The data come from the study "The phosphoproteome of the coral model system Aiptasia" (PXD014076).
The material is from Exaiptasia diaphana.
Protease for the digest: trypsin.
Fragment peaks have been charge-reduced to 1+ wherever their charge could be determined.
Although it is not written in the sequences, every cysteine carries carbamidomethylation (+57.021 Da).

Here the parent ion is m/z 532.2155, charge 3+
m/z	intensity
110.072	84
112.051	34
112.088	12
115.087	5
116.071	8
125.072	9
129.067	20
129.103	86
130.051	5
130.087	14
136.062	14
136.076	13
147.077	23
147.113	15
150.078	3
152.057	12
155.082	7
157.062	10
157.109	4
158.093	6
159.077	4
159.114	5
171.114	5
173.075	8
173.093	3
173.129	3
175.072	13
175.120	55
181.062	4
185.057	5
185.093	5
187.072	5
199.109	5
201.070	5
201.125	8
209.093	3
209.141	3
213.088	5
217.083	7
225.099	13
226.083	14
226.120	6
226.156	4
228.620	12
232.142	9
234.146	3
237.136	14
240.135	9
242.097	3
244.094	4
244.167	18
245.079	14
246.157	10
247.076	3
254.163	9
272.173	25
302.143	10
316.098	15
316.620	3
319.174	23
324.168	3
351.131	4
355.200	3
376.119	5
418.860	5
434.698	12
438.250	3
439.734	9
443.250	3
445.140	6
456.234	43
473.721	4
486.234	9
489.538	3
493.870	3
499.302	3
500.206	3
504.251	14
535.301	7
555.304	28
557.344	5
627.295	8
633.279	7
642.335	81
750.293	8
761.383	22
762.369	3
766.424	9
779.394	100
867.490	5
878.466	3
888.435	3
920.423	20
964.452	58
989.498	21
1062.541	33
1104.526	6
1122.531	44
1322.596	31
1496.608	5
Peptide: SSS[Phospho]MDEVHSVHSGR
Conf.: medium, 70%
Runners-up: SS[Phospho]SMDEVHSVHSGR - very low, 20%; S[Phospho]SSMDEVHSVHSGR - very low, 5%
Same sequence; the site is what is uncertain.
Ion assignments for the first candidate:
  110.072 imm H
  112.088 imm R-NH3
  147.077 a2
  157.062 b2-H2O
  157.109 y1-H2O
  158.093 y1-NH3
  175.072 b2
  175.120 y1
  209.141 int. VH-CO
  217.083 int. DE-CO
  225.099 int. HS
  228.620 y4++
  232.142 y2
  237.136 int. VH
  244.094 b3-H3PO4
  245.079 int. DE
  247.076 int. MD
  319.174 y3
  324.168 int. VHS
  376.119 int. MDE
  439.734 y8++
  456.234 y4
  555.304 y5
  627.295 y11++
  642.335 y6
  761.383 y7-H2O
  762.369 y7-NH3
  779.394 y7
  878.466 y8
  989.498 y9-H2O
  1104.526 y10-H2O
  1122.531 y10
  1322.596 y12-H3PO4